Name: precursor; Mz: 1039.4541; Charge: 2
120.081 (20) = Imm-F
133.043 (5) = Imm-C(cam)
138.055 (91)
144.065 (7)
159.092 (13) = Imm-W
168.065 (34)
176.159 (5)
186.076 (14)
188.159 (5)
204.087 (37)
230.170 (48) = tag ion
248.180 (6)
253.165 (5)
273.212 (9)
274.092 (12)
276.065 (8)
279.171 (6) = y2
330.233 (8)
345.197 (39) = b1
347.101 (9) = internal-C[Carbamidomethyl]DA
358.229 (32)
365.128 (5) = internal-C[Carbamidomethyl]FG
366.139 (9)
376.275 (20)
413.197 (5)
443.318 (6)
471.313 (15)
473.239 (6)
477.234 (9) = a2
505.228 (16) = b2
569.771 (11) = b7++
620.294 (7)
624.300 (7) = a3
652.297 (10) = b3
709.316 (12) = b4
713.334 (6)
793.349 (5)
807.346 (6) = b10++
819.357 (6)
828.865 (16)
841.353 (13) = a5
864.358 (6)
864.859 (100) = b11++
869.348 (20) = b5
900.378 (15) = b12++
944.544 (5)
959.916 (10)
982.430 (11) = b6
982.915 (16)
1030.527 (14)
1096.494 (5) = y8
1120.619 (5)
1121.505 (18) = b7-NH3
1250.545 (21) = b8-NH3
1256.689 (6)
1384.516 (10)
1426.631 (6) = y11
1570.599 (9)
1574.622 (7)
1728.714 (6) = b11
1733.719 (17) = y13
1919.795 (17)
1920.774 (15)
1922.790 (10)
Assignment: [TMT6plex]-DC[Carbamidomethyl]FGC[Carbamidomethyl]LREWC[Carbamidomethyl]DAFL
Reliability: probable
PTMs: a TMT 6/10/11-plex tag on the N-terminus, carbamidomethylation on C2, carbamidomethylation on C5 and carbamidomethylation on C10 | Chemical formula: C88[13C]4H133N22[15N]O26S3 | Monoisotopic mass: 2076.9059 Da | Mass error: -5.9 ppm | Intensity explained: 47% | Bonds covered: 10 of 13 | Observed mass: 2076.894 Da

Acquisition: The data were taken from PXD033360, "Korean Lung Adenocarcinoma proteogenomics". The biological material was derived from Homo sapiens. The enzyme used for digestion was trypsin. Spectra from Q Exactive, fragmentation method HCD.